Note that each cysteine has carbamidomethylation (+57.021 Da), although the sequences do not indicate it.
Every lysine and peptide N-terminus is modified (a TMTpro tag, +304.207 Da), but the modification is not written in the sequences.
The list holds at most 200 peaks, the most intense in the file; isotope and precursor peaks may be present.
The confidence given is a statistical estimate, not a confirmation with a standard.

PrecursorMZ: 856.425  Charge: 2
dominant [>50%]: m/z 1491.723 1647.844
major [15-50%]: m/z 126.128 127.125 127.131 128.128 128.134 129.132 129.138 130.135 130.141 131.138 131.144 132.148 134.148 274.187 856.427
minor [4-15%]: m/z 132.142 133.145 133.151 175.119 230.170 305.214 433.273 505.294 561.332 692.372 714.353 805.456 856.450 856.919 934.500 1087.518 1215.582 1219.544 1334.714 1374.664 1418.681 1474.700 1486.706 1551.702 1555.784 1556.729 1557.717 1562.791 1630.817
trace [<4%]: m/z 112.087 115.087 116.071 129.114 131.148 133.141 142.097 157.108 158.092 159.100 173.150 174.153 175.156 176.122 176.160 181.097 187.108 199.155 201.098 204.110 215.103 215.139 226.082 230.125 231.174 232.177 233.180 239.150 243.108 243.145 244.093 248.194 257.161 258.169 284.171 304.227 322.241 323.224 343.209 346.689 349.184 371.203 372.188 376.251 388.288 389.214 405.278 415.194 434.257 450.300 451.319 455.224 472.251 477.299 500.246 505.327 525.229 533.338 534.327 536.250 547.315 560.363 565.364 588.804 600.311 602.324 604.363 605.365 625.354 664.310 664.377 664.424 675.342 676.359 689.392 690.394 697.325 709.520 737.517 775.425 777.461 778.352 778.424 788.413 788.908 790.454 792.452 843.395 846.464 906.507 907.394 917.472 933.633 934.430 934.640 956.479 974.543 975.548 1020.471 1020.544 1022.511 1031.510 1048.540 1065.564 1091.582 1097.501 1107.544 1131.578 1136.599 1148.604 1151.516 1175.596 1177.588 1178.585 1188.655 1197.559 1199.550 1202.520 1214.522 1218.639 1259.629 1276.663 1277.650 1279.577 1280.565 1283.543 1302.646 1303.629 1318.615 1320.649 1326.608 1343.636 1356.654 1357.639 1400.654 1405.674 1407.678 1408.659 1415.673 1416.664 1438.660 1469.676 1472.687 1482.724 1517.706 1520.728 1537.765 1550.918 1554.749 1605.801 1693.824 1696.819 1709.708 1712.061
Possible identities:
- QQMLENQM[Oxidation]DVR	very strong
Modified residues: oxidation on M8
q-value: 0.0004
Protein: Spectrin beta chain (LOC103066834, A0A9F2N7W4)
Location: 1422-1432
Measured neutral mass: 1710.835 Da
Order not fixed by the main ion series: none
Interpreted peaks: y1 175.119; y2 274.187; y3 389.214; y4 536.250; y5 664.310; y6 778.352; y7 907.394; y8 1020.471; y9 1151.516; y10 1279.577; b1 433.273; b2 561.332; b3 692.372; b4 805.456; b5 934.500; b6 1048.540; b9 1438.660; y1-H2O 157.108; y1-NH3 158.092; y2-NH3 257.161; y3-H2O 371.203; y3-NH3 372.188; y4-CH4SO 472.251; y5-CH4SO 600.311; y6-CH4SO 714.353; y7-CH4SO 843.395; y8-CH4SO 956.479; y9-CH4SO 1087.518; y10-CH4SO 1215.582; b3-NH3 675.342; b5-NH3 917.472; b6-NH3 1031.510; b8-CH4SO 1259.629; b9-CH4SO 1374.664; a1 405.278; a2 533.338; a3 664.377; a4 777.461; a5 906.507; a6 1020.544; precursor²⁺ 856.427; imm. R-NH3 112.087; imm. R 129.114; cleaved tag 305.214; reporter 126.128; reporter 127.125; reporter 127.131; reporter 128.128; reporter 128.134; reporter 129.132; reporter 129.138; reporter 130.135; reporter 130.141; reporter 131.138; reporter 131.144; reporter 131.148; reporter 132.142; reporter 132.148; reporter 133.141; reporter 133.145; reporter 133.151; reporter 134.148; y1 M+1 176.122

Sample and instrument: Biological source: Python bivittatus. Cleaved with trypsin. The instrument used was Q Exactive HF-X. Where isotope peaks gave a fragment's charge, it was converted to its singly charged m/z.